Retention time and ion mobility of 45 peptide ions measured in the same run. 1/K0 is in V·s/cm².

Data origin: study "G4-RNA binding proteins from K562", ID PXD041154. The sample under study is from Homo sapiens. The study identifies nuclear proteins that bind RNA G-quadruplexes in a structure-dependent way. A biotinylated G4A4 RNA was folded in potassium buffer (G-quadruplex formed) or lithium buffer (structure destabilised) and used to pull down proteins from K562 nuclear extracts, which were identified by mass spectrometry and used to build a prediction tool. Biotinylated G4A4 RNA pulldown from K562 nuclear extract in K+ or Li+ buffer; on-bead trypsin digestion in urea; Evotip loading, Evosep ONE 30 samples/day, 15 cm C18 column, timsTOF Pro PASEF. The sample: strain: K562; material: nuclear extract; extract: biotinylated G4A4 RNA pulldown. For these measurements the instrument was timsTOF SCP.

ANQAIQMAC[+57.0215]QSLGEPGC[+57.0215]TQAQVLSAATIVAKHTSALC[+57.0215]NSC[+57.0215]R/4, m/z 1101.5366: 37.1 min, 1/K0 1.014
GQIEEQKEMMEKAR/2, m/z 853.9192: 14.1 min, 1/K0 1.084
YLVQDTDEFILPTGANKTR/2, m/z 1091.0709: 29.4 min, 1/K0 1.217
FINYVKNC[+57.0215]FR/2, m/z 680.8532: 22.4 min, 1/K0 0.992
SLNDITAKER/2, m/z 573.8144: 13.3 min, 1/K0 0.909
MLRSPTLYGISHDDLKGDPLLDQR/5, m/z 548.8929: 28.1 min, 1/K0 0.862
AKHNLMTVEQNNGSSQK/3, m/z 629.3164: 9.7 min, 1/K0 0.834
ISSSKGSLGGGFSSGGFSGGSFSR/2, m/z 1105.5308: 24.0 min, 1/K0 1.186
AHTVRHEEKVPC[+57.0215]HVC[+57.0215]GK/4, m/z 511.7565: 6.3 min, 1/K0 0.783
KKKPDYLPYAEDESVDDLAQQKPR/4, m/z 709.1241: 20.2 min, 1/K0 0.975
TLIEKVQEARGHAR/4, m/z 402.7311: 15.1 min, 1/K0 0.693
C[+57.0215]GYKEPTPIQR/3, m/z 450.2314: 13.0 min, 1/K0 0.767
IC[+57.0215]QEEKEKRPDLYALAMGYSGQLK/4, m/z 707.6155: 29.4 min, 1/K0 0.968
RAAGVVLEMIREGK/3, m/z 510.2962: 23.8 min, 1/K0 0.829
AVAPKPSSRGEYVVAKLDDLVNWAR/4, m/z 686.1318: 34.0 min, 1/K0 0.957
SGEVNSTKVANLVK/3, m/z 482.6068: 16.8 min, 1/K0 0.799
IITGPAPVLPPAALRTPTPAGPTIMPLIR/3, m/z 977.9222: 38.2 min, 1/K0 1.166
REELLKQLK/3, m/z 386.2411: 14.5 min, 1/K0 0.754
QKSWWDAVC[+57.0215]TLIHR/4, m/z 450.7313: 39.3 min, 1/K0 0.750
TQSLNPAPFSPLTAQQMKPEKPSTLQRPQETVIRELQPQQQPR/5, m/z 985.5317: 27.5 min, 1/K0 1.135
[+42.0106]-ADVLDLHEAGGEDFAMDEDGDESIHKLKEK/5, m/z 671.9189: 28.8 min, 1/K0 0.918
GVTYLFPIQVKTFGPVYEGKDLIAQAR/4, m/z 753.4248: 37.9 min, 1/K0 1.028
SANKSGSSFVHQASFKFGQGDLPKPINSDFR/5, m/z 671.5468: 25.6 min, 1/K0 0.951
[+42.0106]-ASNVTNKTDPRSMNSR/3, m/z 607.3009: 13.1 min, 1/K0 0.850
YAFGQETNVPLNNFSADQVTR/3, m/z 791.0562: 31.1 min, 1/K0 0.935
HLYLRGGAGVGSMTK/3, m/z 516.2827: 15.5 min, 1/K0 0.812
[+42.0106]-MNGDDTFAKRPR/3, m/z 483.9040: 16.3 min, 1/K0 0.770
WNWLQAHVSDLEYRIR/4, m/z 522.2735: 34.5 min, 1/K0 0.818
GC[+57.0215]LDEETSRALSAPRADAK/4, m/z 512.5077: 17.6 min, 1/K0 0.830
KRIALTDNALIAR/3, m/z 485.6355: 18.4 min, 1/K0 0.798
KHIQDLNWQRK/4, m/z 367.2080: 12.1 min, 1/K0 0.693
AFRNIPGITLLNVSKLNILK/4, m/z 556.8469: 38.1 min, 1/K0 0.857
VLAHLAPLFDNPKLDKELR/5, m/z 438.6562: 28.1 min, 1/K0 0.794
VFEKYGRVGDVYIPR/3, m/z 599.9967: 22.7 min, 1/K0 0.876
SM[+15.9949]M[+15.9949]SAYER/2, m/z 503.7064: 8.2 min, 1/K0 0.798
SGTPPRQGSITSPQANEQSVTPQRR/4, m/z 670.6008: 12.8 min, 1/K0 0.892
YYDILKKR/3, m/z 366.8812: 16.1 min, 1/K0 0.670
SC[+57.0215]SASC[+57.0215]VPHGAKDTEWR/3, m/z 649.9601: 13.4 min, 1/K0 0.915
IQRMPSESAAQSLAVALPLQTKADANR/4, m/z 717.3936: 27.6 min, 1/K0 0.995
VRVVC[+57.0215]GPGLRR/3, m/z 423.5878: 11.6 min, 1/K0 0.739
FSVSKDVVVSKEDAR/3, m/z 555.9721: 16.2 min, 1/K0 0.858
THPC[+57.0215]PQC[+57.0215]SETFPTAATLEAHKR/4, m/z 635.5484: 17.5 min, 1/K0 0.894
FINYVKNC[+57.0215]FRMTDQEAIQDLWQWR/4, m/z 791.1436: 41.0 min, 1/K0 0.979
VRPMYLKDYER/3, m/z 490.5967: 16.9 min, 1/K0 0.798
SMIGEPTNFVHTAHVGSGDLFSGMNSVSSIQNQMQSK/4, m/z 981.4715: 33.7 min, 1/K0 0.954